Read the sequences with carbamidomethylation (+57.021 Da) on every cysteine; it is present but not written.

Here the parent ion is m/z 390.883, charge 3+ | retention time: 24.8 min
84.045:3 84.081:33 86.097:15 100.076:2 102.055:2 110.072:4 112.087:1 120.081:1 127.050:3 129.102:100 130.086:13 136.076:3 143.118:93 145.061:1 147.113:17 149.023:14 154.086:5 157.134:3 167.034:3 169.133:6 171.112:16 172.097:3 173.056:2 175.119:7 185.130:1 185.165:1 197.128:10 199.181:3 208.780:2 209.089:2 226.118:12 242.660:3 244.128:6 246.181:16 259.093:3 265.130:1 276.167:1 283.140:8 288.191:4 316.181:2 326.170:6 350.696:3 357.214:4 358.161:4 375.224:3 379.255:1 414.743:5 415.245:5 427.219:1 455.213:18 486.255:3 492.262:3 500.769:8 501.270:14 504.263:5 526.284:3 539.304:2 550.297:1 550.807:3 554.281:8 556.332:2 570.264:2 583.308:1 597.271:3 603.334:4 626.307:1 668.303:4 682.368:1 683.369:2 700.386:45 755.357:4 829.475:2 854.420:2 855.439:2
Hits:
  AVGDKPVEEVK (high, 99%)
Modified residues: none | Molecular formula: C51H87N13O18 | Intensity explained: 69% | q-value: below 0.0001 | From protein: Thioredoxin reductase (RAM_07470, A0A9R0U6U9) | Taxon: Amycolatopsis mediterranei | Observed mass: 1169.627 Da | Residues the ladder does not order: G3-D4
Peak annotations: 129.102 -> y1-H2O, 143.118 -> a2, 700.386 -> y6, 84.081 -> Imm-K-NH3, 455.213 -> internal PVEE, 147.113 -> y1, 246.181 -> y2, 171.112 -> b2, 130.086 -> y1-NH3, 554.281 -> internal PVEEV, 500.769 -> y9(2+), 326.170 -> internal PVE, 504.263 -> y4, 415.245 -> y7(2+) isotope, 414.743 -> y7(2+), 358.161 -> internal VEE, 357.214 -> y3-H2O, 603.334 -> y5, 84.045 -> Imm-E-H2O, 350.696 -> y6(2+), 375.224 -> y3, 486.255 -> y4-H2O, 102.055 -> Imm-E, 550.297 -> y10(2+)

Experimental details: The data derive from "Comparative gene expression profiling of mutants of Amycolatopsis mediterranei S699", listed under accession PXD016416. The sample comes from Amycolatopsis mediterranei S699. Experimental condition: material: cells. Digestion was done with trypsin. The experiment used Q Exactive as its mass spectrometer.